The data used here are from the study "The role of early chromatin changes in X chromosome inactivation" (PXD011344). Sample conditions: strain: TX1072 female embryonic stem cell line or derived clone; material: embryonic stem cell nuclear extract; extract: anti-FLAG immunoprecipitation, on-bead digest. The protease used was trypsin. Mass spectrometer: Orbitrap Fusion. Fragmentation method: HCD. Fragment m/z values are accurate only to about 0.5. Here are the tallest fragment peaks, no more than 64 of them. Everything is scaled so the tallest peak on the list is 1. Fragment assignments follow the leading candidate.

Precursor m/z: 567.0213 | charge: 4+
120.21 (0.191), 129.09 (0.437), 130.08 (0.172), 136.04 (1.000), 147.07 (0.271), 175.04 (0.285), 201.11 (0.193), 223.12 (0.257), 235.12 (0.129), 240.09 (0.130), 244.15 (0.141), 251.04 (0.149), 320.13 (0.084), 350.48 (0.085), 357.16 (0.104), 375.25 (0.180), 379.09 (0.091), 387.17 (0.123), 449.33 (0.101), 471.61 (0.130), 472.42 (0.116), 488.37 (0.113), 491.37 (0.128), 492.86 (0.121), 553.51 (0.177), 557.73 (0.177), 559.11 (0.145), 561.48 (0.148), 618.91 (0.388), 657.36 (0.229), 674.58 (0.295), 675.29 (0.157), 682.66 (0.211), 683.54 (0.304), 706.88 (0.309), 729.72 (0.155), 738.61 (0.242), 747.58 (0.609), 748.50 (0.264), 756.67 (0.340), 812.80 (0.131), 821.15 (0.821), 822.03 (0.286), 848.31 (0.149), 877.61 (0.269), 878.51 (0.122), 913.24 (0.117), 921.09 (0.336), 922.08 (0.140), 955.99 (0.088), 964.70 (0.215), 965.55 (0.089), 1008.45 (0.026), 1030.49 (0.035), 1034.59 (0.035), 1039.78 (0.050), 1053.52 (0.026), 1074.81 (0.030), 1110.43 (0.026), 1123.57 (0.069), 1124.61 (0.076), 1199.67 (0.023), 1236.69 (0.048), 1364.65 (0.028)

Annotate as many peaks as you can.
147.07 y1, 379.09 y3, 1123.57 y9, 375.25 y9³⁺, 1236.69 y10, 618.91 y10²⁺, 1364.65 y11, 682.66 y11²⁺, 747.58 y12²⁺, 821.15 y13²⁺, 877.61 y14²⁺, 921.09 y15²⁺, 964.70 y16²⁺, 1008.45 y17²⁺, 251.04 b2, 129.09 y1-H2O, 553.51 y9-H2O²⁺, 320.13 b3-H2O, 1124.61 b10-H2O, 223.12 a2, 120.21 imm(F), 136.04 imm(Y)

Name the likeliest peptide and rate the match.
YSSSSLFEQLEEKTKECEK (confident)

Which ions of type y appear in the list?
y1, y3, y9, y10, y11, y12, y13, y14, y15, y16 and y17.

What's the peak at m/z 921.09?
m/z 921.09 represents y15²⁺, namely the last 15 residues (SLFEQLEEKTKECEK), charge 2+.

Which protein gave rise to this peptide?
Centrosomal protein of 55 kDa (Cep55, Q8BT07), residues 95 to 113.

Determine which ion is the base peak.
Ion: imm(Y). m/z: 136.04. Corresponds to the immonium ion of tyrosine.